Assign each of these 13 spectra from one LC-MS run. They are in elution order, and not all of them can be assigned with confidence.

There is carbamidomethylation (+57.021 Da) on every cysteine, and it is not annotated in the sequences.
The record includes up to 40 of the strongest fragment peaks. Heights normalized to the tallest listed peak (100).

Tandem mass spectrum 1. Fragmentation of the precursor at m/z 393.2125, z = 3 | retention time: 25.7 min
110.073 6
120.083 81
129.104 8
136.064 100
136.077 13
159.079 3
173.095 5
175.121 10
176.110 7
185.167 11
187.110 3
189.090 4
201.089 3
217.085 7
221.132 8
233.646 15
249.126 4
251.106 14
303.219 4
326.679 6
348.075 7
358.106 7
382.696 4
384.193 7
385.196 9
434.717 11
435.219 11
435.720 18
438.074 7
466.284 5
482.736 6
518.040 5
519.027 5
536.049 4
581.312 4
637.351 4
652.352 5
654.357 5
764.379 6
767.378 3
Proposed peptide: VIAESNEMKR as its M+1 isotope
Assignment confidence: 70%
Could also be: nothing close
Explained peaks: 175.121 -> y1; 185.167 -> a2; 303.219 -> y2; 382.696 -> y6(2+); 482.736 -> y8(2+); 764.379 -> y6

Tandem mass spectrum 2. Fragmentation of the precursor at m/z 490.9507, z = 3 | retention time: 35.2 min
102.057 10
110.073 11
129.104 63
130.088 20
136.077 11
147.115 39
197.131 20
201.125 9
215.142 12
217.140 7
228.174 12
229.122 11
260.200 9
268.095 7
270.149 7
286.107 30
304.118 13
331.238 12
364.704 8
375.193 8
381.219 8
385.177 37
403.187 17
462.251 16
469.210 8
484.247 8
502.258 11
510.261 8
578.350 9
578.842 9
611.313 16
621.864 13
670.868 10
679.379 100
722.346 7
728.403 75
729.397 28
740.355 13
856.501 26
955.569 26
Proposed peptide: IN[+0.9840]STVVKPANDAIK
Assignment confidence: 99%
Could also be: nothing close
Explained intensity: 67%
Explained peaks: 129.104 -> y1-18; 130.088 -> y1-17; 147.115 -> y1; 201.125 -> a2; 228.174 -> internal-VK; 229.122 -> b2; 260.200 -> y2; 286.107 -> internal-N[+0.9840]ST-18; 304.118 -> internal-N[+0.9840]ST; 331.238 -> y3; 364.704 -> y7(2+); 403.187 -> internal-N[+0.9840]STV; 469.210 -> internal-PANDA; 578.350 -> y11(2+); 621.864 -> y12(2+); 670.868 -> y13-17(2+); 679.379 -> y13(2+); 728.403 -> y7; 856.501 -> y8; 955.569 -> y9

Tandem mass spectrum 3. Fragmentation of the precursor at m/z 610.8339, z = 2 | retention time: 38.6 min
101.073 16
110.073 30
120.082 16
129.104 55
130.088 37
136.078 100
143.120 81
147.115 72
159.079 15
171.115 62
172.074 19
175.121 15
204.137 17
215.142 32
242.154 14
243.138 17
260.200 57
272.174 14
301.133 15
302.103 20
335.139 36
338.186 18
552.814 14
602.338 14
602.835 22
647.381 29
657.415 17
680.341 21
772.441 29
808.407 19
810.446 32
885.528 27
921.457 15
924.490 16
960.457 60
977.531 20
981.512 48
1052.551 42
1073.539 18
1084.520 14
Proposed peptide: NGYLDSLGKPR as its M+1 isotope
Assignment confidence: 99%
Could also be: nothing close
Explained intensity: 21%
Explained peaks: 136.078 -> immonium Y; 172.074 -> b2; 175.121 -> y1; 272.174 -> y2; 335.139 -> b3; 657.415 -> y6; 772.441 -> y7; 885.528 -> y8

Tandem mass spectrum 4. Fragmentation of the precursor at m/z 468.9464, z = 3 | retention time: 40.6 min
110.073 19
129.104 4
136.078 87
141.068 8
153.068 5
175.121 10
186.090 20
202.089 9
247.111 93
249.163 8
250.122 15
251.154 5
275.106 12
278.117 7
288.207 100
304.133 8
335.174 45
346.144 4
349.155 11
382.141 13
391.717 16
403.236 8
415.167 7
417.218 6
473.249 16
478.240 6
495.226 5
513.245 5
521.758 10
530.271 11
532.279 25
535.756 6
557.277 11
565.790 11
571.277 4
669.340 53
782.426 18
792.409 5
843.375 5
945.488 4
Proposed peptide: NKAVNQATVLFAK as its M+1 isotope
Assignment confidence: 45%
Could also be: nothing close
Explained peaks: no assignments

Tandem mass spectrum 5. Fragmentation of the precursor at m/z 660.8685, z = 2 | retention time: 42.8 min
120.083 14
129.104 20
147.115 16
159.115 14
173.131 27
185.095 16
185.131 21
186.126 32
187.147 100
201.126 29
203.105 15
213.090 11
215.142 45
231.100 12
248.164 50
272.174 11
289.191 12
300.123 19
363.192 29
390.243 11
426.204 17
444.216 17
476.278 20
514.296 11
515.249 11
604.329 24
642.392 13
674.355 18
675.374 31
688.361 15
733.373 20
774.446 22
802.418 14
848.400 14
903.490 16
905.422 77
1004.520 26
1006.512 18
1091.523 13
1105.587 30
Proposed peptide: TLTTEVTALNEK as its M+1 isotope
Assignment confidence: 99%
Could also be: nothing close
Explained intensity: 30%
Explained peaks: 129.104 -> y1-18; 147.115 -> y1; 187.147 -> a2; 215.142 -> b2; 675.374 -> y6; 774.446 -> y7; 903.490 -> y8; 1105.587 -> y10

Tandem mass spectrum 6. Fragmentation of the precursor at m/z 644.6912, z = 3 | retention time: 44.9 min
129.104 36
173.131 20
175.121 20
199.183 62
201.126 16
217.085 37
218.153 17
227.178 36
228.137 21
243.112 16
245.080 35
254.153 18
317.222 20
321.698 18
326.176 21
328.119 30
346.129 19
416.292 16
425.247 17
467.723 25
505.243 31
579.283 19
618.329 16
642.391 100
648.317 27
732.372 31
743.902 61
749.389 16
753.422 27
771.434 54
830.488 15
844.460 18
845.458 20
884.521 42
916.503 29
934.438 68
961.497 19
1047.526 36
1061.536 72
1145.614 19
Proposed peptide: LNYKADNDLIEPEVVAK as its M+1 isotope
Assignment confidence: 90%
Could also be: nothing close
Explained intensity: 44%
Explained peaks: 129.104 -> y1-18; 201.126 -> y2-17; 218.153 -> y2; 228.137 -> b2; 317.222 -> y3; 321.698 -> y6(2+); 326.176 -> internal-PEV; 416.292 -> y4; 425.247 -> internal-PEVV; 467.723 -> b8(2+); 642.391 -> y6; 753.422 -> y7-18; 771.434 -> y7; 884.521 -> y8; 934.438 -> b8; 1047.526 -> b9

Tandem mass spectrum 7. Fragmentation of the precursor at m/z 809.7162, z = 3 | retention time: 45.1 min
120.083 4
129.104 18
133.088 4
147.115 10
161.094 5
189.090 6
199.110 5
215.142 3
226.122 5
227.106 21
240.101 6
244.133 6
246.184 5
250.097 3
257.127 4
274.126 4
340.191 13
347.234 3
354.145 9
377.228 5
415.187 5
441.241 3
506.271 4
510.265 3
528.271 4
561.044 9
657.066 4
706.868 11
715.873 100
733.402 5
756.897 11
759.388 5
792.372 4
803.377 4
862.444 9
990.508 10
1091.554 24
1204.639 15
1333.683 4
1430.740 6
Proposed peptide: QQNFENM[+15.9949]ELTHNYGEIDKLS as its M+1 isotope
Assignment confidence: 40%
Could also be: nothing close
Explained peaks: 120.083 -> immonium F; 240.101 -> b2-17; 257.127 -> b2; 347.234 -> y3; 354.145 -> b3-17; 803.377 -> prec-18(3+)

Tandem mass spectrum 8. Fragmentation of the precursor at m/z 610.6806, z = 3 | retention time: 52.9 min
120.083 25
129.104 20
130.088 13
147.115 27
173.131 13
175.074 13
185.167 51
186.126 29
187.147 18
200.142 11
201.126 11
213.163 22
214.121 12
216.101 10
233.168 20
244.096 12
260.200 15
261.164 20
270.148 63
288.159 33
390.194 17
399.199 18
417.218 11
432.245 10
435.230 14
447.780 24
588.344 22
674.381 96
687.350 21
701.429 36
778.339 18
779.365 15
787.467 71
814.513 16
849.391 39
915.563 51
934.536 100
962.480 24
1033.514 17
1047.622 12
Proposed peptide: EEVKNNTVTLLEQAIK as its M+1 isotope
Assignment confidence: 85%
Could also be: nothing close
Explained intensity: 20%
Explained peaks: 129.104 -> y1-18; 130.088 -> y1-17; 147.115 -> y1; 260.200 -> y2; 399.199 -> b7-18(2+); 588.344 -> y5; 701.429 -> y6; 814.513 -> y7; 915.563 -> y8

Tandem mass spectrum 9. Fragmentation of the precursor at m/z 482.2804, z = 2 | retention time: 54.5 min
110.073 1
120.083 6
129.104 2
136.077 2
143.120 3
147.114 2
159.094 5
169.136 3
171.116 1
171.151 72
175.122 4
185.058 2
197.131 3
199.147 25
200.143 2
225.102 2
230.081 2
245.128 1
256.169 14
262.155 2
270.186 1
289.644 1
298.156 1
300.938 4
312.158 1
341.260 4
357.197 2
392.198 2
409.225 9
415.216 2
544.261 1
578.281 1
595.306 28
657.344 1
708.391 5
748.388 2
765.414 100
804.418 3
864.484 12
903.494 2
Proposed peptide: VVGLWFSR
Assignment confidence: 99%
Could also be: nothing close
Explained intensity: 89%
Cleavage: one end was not made by the enzyme
Explained peaks: 120.083 -> immonium F; 143.120 -> internal-GL-28; 159.094 -> immonium W; 171.116 -> internal-GL; 171.151 -> a2; 175.122 -> y1; 199.147 -> b2; 245.128 -> y2-17; 256.169 -> b3; 262.155 -> y2; 270.186 -> internal-VGL; 289.644 -> y4-17(2+); 298.156 -> y4(2+); 357.197 -> internal-GLW; 392.198 -> y3-17; 409.225 -> y3; 578.281 -> y4-17; 595.306 -> y4; 708.391 -> y5; 748.388 -> y6-17; 765.414 -> y6; 864.484 -> y7

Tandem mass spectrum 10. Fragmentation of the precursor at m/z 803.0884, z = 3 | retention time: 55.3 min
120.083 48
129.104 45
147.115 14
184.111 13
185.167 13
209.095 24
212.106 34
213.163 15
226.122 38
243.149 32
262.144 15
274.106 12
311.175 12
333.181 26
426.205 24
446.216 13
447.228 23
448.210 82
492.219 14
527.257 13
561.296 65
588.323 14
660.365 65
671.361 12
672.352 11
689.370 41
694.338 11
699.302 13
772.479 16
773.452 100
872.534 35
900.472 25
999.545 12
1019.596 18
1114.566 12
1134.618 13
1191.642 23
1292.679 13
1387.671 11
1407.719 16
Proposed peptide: NKPTFTPNVDTGDFVIVIN[+0.9840]ADK as its M+1 isotope
Assignment confidence: 90%
Could also be: nothing close
Explained intensity: 87%
Explained peaks: 120.083 -> immonium F; 129.104 -> y1-18; 147.115 -> y1; 184.111 -> internal-PN-28; 185.167 -> internal-VI-28; 212.106 -> internal-PN; 213.163 -> internal-VI; 226.122 -> b2-17; 243.149 -> b2; 262.144 -> y2; 274.106 -> internal-DTG; 311.175 -> internal-PNV; 333.181 -> y3; 426.205 -> internal-PNVD; 447.228 -> internal-PTFT; 448.210 -> y4; 527.257 -> internal-PNVDT; 561.296 -> y5; 588.323 -> b5; 660.365 -> y6; 671.361 -> b6-18; 689.370 -> b6; 694.338 -> b13(2+); 773.452 -> y7; 900.472 -> b8; 999.545 -> b9; 1019.596 -> y9; 1114.566 -> b10; 1134.618 -> y10; 1191.642 -> y11; 1387.671 -> b13; 1407.719 -> y13

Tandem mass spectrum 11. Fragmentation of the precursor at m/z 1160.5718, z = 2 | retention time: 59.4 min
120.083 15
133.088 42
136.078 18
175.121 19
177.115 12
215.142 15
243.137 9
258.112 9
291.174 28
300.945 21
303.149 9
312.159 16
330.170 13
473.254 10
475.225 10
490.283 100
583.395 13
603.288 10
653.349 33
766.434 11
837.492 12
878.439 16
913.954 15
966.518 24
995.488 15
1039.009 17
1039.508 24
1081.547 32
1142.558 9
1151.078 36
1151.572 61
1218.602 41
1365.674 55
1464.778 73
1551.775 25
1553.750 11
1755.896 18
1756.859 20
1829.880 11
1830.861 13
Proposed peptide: ELSYAGFSVFHDEALYPAFR as its M+1 isotope
Assignment confidence: 99%
Could also be: nothing close
Explained intensity: 58%
Explained peaks: 120.083 -> immonium F; 136.078 -> immonium Y; 175.121 -> y1; 215.142 -> a2; 243.137 -> b2; 312.159 -> b3-18; 330.170 -> b3; 473.254 -> y4-17; 475.225 -> b4-18; 490.283 -> y4; 603.288 -> b6-18; 653.349 -> y5; 766.434 -> y6; 878.439 -> y15(2+); 913.954 -> y16(2+); 966.518 -> y8; 995.488 -> y17(2+); 1039.009 -> y18(2+); 1039.508 -> y18(2+) 13C; 1081.547 -> y9; 1218.602 -> y10; 1365.674 -> y11; 1551.775 -> y13

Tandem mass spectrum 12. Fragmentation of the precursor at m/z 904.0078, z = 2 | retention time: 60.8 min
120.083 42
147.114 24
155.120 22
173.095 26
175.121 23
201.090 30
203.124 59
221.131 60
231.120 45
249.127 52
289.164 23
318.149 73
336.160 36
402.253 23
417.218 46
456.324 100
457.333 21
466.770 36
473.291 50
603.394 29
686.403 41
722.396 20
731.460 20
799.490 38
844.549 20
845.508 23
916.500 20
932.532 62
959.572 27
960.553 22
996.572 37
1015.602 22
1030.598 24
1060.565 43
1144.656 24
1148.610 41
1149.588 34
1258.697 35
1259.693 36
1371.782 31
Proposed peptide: TFSVLNNADIQFPVIK as its M+1 isotope
Assignment confidence: 99%
Could also be: nothing close
Explained intensity: 46%
Explained peaks: 120.083 -> immonium F; 147.114 -> y1; 221.131 -> a2; 249.127 -> b2; 318.149 -> b3-18; 336.160 -> b3; 417.218 -> b4-18; 456.324 -> y4; 603.394 -> y5; 731.460 -> y6; 959.572 -> y8; 1030.598 -> y9; 1144.656 -> y10; 1258.697 -> y11; 1259.693 -> y11 13C; 1371.782 -> y12

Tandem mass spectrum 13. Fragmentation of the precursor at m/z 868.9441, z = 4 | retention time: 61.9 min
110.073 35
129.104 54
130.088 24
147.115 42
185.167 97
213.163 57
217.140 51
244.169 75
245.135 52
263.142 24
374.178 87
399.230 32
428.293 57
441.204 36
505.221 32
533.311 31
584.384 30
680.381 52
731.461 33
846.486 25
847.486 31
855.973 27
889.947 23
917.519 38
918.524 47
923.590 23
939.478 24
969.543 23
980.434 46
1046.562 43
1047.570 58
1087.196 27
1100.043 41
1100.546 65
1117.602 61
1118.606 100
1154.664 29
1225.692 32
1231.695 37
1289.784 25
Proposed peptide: VLETFDQEKIDYIVHQMAMAGLDQHMPLAK as its M+1 isotope
Assignment confidence: 55%
Could also be: nothing close
Explained peaks: 110.073 -> immonium H; 129.104 -> y1-18; 130.088 -> y1-17; 147.115 -> y1; 185.167 -> a2; 213.163 -> b2; 428.293 -> y4; 889.947 -> y16(2+); 939.478 -> y8; 1087.196 -> y28(3+)

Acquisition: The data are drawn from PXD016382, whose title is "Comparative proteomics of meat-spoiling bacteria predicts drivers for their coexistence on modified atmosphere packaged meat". Experimental condition: material: bacterial cells; medium: meat simulation medium; time: exponential growth phase. Protein cleavage by trypsin. Instrument: Q Exactive HF-X (fragmentation by HCD).